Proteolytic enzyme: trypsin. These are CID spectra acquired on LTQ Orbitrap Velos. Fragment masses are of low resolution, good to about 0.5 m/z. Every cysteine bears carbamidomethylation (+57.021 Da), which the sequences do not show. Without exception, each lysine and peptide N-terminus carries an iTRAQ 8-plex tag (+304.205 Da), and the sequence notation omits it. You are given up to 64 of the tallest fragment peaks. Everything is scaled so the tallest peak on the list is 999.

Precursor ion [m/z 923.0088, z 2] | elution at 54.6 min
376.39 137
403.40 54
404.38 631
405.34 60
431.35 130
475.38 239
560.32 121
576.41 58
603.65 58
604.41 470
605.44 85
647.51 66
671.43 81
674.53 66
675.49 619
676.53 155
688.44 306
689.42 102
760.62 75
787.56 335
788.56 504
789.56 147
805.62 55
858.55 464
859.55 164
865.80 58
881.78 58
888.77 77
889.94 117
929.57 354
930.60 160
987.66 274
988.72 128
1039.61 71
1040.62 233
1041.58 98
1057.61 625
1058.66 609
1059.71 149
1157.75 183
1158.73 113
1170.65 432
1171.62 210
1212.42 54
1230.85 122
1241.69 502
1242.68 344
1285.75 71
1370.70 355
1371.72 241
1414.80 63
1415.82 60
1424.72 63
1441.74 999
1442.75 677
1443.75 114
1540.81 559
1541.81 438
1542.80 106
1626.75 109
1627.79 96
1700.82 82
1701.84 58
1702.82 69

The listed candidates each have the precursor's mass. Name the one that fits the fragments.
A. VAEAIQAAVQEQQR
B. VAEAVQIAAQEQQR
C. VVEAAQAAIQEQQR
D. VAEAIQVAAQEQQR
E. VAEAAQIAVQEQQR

A, VAEAIQAAVQEQQR.

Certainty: 0.99
Peak assignments: 376.39 (a1+), 404.38 (b1+), 405.34 (b1+ 13C), 431.35 (y3+), 475.38 (b2+), 560.32 (y4+), 576.41 (a3+), 604.41 (b3+), 605.44 (b3+ 13C), 647.51 (a4+), 671.43 (y5-NH3+), 675.49 (b4+), 676.53 (b4+ 13C), 688.44 (y5+), 689.42 (y5+ 13C), 760.62 (a5+), 787.56 (y6+), 788.56 (b5+), 789.56 (b5+ 13C), 858.55 (y7+), 859.55 (y7+ 13C), 929.57 (y8+), 930.60 (y8+ 13C), 987.66 (b7+), 988.72 (b7+ 13C), 1039.61 (y9-H2O+), 1040.62 (y9-NH3+ or b8-H2O+), 1057.61 (y9+), 1157.75 (b9+), 1158.73 (b9+ 13C), 1170.65 (y10+), 1171.62 (y10+ 13C), 1241.69 (y11+), 1242.68 (y11+ 13C), 1285.75 (b10+), 1370.70 (y12+), 1371.72 (y12+ 13C), 1414.80 (b11+), 1415.82 (b11+ 13C), 1424.72 (y13-NH3+), 1441.74 (y13+), 1442.75 (y13+ 13C)